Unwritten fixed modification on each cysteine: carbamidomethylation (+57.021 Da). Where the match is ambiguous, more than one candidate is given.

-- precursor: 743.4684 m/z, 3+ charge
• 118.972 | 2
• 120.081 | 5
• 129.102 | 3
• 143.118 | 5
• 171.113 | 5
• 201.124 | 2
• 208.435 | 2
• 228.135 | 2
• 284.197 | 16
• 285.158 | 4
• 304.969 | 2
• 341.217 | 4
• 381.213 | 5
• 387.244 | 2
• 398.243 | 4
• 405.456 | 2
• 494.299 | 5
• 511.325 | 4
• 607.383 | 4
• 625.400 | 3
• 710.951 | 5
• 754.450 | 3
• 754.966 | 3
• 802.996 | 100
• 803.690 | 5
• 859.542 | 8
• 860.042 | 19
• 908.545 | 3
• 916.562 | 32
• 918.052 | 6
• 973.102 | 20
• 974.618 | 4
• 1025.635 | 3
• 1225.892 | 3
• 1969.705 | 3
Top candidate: GLILNLPSPVSLGLLSLPLRR (0.90)
Calculated monoisotopic mass: 2227.3780 Da | Precursor error: +2.4 ppm | Matched intensity: 73% | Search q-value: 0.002 | From protein: Josephin-2 (JOSD2, Q8TAC2) | Position in protein: 103-123 | Organism: Homo sapiens | Precursor neutral mass: 2227.383 Da
Peak annotations:
• 118.972 | 2 none
• 120.081 | 5 none
• 129.102 | 3 none
• 143.118 | 5 a(2)
• 171.113 | 5 b(2)
• 201.124 | 2 int. SL
• 208.435 | 2 none
• 228.135 | 2 int. LN
• 284.197 | 16 b(3)
• 285.158 | 4 none
• 304.969 | 2 none
• 341.217 | 4 int. ILN
• 381.213 | 5 int. PSPV
• 387.244 | 2 none
• 398.243 | 4 none
• 405.456 | 2 none
• 494.299 | 5 b(5)-NH3
• 511.325 | 4 b(5)
• 607.383 | 4 b(6)-NH3
• 625.400 | 3 none
• 710.951 | 5 y(13)(2+)
• 754.450 | 3 none
• 754.966 | 3 none
• 802.996 | 100 y(15)(2+)
• 803.690 | 5 none
• 859.542 | 8 y(16)(2+)
• 860.042 | 19 none
• 908.545 | 3 none
• 916.562 | 32 y(17)(2+)
• 918.052 | 6 none
• 973.102 | 20 y(18)(2+)
• 974.618 | 4 none
• 1025.635 | 3 none
• 1225.892 | 3 none
• 1969.705 | 3 none

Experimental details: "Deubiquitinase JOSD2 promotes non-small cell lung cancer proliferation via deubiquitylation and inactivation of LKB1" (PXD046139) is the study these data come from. Taxonomy: Homo sapiens. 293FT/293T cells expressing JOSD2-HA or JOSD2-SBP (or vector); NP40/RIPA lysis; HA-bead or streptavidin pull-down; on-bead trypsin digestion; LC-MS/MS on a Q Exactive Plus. Recorded for this sample: material: cell lysate affinity pull-down. The protein sample was treated with trypsin for digestion. MS instrument: Q Exactive Plus | fragmentation: HCD.